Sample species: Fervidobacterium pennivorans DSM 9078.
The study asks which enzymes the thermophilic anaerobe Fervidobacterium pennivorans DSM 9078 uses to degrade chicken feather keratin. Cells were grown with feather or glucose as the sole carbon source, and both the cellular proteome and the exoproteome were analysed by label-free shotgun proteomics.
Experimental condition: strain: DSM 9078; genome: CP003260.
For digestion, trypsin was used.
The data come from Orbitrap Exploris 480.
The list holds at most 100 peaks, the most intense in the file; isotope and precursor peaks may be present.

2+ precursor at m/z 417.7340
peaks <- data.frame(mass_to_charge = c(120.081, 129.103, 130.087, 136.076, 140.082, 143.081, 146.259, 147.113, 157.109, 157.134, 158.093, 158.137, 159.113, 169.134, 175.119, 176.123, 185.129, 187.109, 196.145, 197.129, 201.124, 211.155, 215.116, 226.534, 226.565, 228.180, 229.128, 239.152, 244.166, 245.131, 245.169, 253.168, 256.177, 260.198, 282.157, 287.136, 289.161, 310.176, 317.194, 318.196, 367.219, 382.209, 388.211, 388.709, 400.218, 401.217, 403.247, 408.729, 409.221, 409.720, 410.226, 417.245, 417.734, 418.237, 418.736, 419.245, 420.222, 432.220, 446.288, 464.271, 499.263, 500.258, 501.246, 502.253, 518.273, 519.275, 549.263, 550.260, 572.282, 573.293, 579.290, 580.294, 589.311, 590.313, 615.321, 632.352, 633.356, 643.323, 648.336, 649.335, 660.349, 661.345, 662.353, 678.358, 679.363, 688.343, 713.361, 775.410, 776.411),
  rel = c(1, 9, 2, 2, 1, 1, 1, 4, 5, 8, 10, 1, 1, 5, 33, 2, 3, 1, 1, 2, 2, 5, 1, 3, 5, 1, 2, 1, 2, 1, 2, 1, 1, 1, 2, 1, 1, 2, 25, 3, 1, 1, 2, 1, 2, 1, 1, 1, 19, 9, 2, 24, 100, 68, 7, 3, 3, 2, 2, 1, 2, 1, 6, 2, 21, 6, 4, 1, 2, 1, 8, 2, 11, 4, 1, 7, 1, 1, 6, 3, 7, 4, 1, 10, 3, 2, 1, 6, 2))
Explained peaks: 175.119 y1 | 317.194 y3 | 432.220 y4 | 579.290 y5 | 678.358 y6 | 256.177 b2 | 403.247 b3 | 518.273 b4 | 589.311 b5 | 660.349 b6 | 157.109 y1-18 | 158.093 y1-17 | 229.128 y2-17 | 239.152 b2-17 | 500.258 b4-18 | 501.246 b4-17 | 572.282 b5-17 | 643.323 b6-17 | 228.180 a2 | 632.352 a6 | 408.729 p-18(2+) | 409.221 p-17(2+) | 417.734 p(2+) | 143.081 int AA | 120.081 imm(F) | 176.123 y1 13C | 318.196 y3 13C | 409.720 p-17(2+) 13C | 410.226 p-17(2+) 13C2 | 418.237 p(2+) 13C | 418.736 p(2+) 13C2 | 502.253 b4-17 13C | 519.275 b4 13C | 580.294 y5 13C | 590.313 b5 13C | 633.356 a6 13C | 679.363 y6 13C
First choice: RVFDAAR
P(correct): 0.99
Elemental formula: C36H59N13O10; Calculated mass: 833.4508 Da; Precursor mass error: +3.2 ppm; Explained intensity: 73%; Cleavages seen: 6 of 6; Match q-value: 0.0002; Source protein: Cell division protein FtsZ (ftsZ, H9UAH5); Organism: Fervidobacterium pennivorans; Measured neutral mass: 833.453 Da; Residues whose order the peaks leave open: none